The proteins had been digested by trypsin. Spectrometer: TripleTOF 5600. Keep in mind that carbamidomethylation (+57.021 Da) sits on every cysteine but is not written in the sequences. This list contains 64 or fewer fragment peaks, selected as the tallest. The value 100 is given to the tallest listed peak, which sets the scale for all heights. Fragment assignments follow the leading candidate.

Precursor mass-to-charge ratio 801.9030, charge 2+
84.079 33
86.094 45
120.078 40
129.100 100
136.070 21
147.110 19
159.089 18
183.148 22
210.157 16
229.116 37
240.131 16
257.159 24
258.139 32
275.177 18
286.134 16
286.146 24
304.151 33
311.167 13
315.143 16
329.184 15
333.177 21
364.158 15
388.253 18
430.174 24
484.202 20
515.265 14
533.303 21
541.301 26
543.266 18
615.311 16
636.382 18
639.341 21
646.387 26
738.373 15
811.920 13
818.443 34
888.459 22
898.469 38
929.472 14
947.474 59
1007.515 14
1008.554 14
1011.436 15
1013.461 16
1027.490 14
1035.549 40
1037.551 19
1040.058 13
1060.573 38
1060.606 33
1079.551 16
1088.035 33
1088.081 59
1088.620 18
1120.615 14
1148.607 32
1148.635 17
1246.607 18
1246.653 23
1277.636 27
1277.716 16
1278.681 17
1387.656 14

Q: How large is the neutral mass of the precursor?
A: The neutral mass is 1601.791 Da, from (m/z − 1.00728) × 2.

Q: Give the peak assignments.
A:
147.110  y1
333.177  y3
533.303  y5
646.387  y6
818.443  y8
947.474  y9
1060.573  y10
1246.653  y11
229.116  b2
286.146  b3
543.266  b5
929.472  y9-18
615.311  y11-17^2

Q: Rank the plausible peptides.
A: LDGAWLEGDLSLADK
Assignment confidence: firm